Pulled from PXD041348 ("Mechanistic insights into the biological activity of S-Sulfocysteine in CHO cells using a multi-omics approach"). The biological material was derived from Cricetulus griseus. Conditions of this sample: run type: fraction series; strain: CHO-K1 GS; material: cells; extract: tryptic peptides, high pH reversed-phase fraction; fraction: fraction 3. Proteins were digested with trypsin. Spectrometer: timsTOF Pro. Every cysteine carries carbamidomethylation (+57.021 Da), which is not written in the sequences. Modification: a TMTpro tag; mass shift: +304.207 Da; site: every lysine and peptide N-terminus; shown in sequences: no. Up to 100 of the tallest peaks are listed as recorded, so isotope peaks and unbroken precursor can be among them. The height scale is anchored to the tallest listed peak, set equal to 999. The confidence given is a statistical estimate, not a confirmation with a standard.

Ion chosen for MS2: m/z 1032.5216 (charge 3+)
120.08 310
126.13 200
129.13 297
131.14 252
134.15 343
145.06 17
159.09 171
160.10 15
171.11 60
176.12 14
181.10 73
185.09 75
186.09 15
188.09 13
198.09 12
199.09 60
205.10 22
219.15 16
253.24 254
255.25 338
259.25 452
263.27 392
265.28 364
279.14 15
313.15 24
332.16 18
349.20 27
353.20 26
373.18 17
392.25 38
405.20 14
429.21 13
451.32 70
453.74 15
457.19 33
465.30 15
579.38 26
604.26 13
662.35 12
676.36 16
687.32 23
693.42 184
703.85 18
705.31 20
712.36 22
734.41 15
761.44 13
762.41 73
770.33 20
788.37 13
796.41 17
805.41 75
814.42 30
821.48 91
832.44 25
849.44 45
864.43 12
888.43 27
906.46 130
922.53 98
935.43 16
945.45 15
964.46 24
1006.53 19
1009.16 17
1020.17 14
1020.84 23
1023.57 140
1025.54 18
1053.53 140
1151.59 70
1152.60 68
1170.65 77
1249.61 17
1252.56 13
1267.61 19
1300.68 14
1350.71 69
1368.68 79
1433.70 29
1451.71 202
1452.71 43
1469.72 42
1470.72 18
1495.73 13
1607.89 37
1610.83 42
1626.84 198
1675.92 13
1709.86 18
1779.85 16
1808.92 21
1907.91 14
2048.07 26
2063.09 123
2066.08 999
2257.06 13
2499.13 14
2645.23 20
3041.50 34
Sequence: SPSWSGFVDTTPTEEFTTQNQK
Posterior probability: 0.99
Other possibilities: none
Elemental formula: C125[13C]14H209N29[15N]4O46 | Calculated mass: 3094.5381 Da | Precursor error: +1.6 ppm | Intensity explained: 45% | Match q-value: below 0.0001 | Measured neutral mass: 3094.543 Da
Fragment ions: y1+ (451.32); y2+ (579.38); y3+ (693.42); y4+ (821.48); y5+ (922.53); y6+ (1023.57); y7+ (1170.65); y11+ (1626.84); y12++ (864.43); b1+ (392.25); b4+ (762.41); b5+ (849.44); b6+ (906.46); b7+ (1053.53); b9+ (1267.61); b10+ (1368.68); b11+ (1469.72); b21+ (2645.23); y6-NH3+ (1006.53); y11-NH3++ (805.41); y12-H2O+ (1709.86); b9-H2O+ (1249.61); b11-H2O+ (1451.71); b15-H2O+ (1907.91); b18-H2O+ (2257.06); b20-H2O+ (2499.13); a7+ (1025.54); int(PTEE) (457.19); int(PTEEF) (604.26); int(PTEEFT) (705.31); imm. F (120.08); imm. W (159.09); reporter ion (126.13); reporter ion (129.13); reporter ion (131.14); reporter ion (134.15); imm. W iso1 (160.10); b11-H2O+ iso1 (1452.71); b11+ iso1 (1470.72)